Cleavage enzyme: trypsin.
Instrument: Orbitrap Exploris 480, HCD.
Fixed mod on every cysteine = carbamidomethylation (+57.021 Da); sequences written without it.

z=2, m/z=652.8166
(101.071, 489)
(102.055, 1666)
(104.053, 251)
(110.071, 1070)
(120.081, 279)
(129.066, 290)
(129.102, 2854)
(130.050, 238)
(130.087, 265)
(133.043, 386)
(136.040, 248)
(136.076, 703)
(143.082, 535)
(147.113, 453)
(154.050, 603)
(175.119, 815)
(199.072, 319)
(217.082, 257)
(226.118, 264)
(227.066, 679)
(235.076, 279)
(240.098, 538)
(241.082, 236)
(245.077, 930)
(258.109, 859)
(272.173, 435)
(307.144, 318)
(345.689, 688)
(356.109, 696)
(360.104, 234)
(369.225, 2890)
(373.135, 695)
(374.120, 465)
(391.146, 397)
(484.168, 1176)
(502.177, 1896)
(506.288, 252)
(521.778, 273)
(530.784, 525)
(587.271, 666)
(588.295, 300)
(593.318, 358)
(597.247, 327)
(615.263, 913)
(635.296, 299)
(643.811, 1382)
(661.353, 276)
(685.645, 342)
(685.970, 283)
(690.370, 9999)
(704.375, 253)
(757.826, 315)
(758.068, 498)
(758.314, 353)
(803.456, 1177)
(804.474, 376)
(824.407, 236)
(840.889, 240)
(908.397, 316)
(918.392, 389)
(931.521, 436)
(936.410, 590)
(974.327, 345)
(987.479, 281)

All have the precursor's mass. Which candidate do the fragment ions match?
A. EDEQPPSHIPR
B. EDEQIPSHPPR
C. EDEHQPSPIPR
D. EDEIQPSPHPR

Choice B (EDEQIPSHPPR).

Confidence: 99%
Fragment annotation:
101.071 immonium Q
102.055 a1
110.071 immonium H
175.119 y1
217.082 a2
227.066 b2-H2O
240.098 EQ-H2O internal
245.077 b2
258.109 EQ internal
272.173 y2
345.689 y6++
356.109 b3-H2O
369.225 y3
373.135 DEQ internal
374.120 b3
484.168 b4-H2O
502.177 b4
506.288 y4
521.778 y9-H2O++
530.784 y9++
587.271 a5
588.295 y10++
593.318 y5
597.247 b5-H2O
615.263 b5
643.811 prec-H2O++
690.370 y6
803.456 y7
918.392 b8-H2O
931.521 y8
936.410 b8